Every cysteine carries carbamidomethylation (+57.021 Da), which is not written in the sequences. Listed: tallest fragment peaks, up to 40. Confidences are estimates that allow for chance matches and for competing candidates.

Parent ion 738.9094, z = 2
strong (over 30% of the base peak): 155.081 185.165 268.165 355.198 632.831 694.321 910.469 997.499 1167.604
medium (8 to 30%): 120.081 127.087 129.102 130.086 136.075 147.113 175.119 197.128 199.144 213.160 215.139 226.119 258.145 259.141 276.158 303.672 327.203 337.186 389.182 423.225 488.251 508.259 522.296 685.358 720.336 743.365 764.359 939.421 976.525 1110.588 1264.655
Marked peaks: 147.113 -> y1 | 276.158 -> y2 | 423.225 -> y3 | 522.296 -> y4 | 685.358 -> y5 | 910.469 -> y7 | 997.499 -> y8 | 1110.588 -> y9 | 1167.604 -> y10 | 1264.655 -> y11 | 632.831 -> y11 2+ | 213.160 -> b2 | 129.102 -> y1-H2O | 130.086 -> y1-NH3 | 258.145 -> y2-H2O | 185.165 -> a2 | 127.087 -> internal PG-CO | 155.081 -> internal PG | 197.128 -> internal VP | 226.119 -> internal PQ | 268.165 -> internal PGL | 355.198 -> internal PGLS | 389.182 -> internal PQY | 488.251 -> internal PQYV | 764.359 -> internal PQYVFE | 120.081 -> imm(F) | 136.075 -> imm(Y)
Hits:
* LVPGLSPQYVFEK | high, 99%
Chemical formula: C71H109N15O19
Precursor error: +1.2 ppm
Neutral mass: 1475.804 Da
Residues whose order the peaks leave open: L1-V2, P7-Q8

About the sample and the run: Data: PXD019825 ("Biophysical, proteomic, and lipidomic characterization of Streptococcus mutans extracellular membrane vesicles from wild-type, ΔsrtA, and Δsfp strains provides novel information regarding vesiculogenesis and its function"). Organism of origin: Streptococcus mutans serotype C. Sample details: material: cytoplasmic membrane; medium: Terleckyj defined medium; genotype: wild type. Protease used: trypsin. Instrument = Q Exactive HF.